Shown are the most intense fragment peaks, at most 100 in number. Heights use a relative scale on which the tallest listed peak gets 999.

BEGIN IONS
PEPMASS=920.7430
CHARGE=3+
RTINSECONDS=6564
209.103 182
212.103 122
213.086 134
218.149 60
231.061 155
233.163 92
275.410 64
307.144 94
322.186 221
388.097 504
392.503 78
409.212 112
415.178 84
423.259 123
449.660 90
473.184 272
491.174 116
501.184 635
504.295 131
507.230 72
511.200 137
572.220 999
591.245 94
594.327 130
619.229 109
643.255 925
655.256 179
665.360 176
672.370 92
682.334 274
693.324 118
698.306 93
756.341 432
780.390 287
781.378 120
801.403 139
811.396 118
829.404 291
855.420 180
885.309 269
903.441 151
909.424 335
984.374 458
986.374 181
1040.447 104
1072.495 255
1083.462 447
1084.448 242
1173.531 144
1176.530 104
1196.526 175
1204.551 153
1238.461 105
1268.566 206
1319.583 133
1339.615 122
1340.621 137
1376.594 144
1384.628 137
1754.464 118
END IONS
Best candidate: AHLSIC[Carbamidomethyl]FPDYDGPNTYEDAGNYIK
Assignment confidence: 99%
Modifications: carbamidomethylation on C6; Molecular formula: C123H174N30O41S; Precursor error: -3.7 ppm; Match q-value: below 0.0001; Protein match: Guanine nucleotide-binding protein G(t) subunit alpha-1 (Gnat1, P20612); Protein's organism: Mus musculus; Neutral mass: 2759.207 Da; Order not fixed by the main ion series: A1-H2, I5-C6, P8-Y10, P13-N14, G20-N21, Y22-K24
Marked peaks: 423.259 (y3) | 594.327 (y5) | 665.360 (y6) | 780.390 (y7) | 909.424 (y8) | 1072.495 (y9) | 1173.531 (y10) | 1384.628 (y12) | 1176.530 (y20 2+) | 209.103 (b2) | 322.186 (b3) | 409.212 (b4) | 682.334 (b6) | 829.404 (b7) | 1204.551 (b10) | 1319.583 (b11) | 1376.594 (b12) | 504.295 (b5-H2O) | 811.396 (b7-H2O) | 801.403 (a7) | 491.174 (int. PDYD)

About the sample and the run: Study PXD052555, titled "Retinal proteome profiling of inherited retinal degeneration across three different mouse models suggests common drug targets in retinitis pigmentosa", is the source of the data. Sample species: Mus musculus. Conditions of this sample: material: retina; genotype: wild type; health: healthy; time: postnatal day 38; setting: dark rearing to postnatal day 28, then cyclic light rearing for 9 days; sex: female. Protease for the digest: trypsin. Mass spectrometer Q Exactive, fragmentation HCD.